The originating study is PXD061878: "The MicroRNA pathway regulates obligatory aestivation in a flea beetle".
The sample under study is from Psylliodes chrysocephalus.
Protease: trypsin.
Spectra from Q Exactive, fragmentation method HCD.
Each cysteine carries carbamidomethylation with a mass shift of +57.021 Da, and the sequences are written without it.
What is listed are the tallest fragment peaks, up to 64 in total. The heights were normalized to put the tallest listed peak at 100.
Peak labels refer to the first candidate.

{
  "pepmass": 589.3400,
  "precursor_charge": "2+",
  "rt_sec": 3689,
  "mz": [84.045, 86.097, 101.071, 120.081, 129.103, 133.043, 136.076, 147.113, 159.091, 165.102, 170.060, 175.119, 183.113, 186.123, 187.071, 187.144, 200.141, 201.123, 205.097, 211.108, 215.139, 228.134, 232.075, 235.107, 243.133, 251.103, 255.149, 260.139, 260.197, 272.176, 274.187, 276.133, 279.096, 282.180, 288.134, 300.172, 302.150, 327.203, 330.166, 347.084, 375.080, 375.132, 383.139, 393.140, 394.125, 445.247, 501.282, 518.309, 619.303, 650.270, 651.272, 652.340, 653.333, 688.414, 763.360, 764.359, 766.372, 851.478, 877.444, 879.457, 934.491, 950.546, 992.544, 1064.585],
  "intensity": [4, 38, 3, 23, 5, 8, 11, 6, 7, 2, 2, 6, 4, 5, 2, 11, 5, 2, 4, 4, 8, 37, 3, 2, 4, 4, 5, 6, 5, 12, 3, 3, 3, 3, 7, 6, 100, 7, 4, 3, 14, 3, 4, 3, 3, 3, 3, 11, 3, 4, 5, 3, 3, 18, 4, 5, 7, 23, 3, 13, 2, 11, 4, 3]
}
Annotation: 86.097 [imm L/I], 120.081 [imm F], 136.076 [imm Y], 175.119 [y1], 200.141 [a2], 211.108 [b2-17], 228.134 [b2], 274.187 [y2], 327.203 [b3], 501.282 [y4-17], 518.309 [y4], 688.414 [y6], 851.478 [y7], 950.546 [y8], 1064.585 [y9]
Possible sequences: {"INVYGLPFVR": 0.99}
Modifications: none | Bond coverage: 7 of 9 | Source protein: Down syndrome cell adhesion molecule-like protein Dscam2 (PSYICH_LOCUS5785, A0A9P0CSR9) | Protein's organism: Psylliodes chrysocephalus | Measured neutral mass: 1176.665 Da | Order not fixed by the main ion series: G5-L6, P7-F8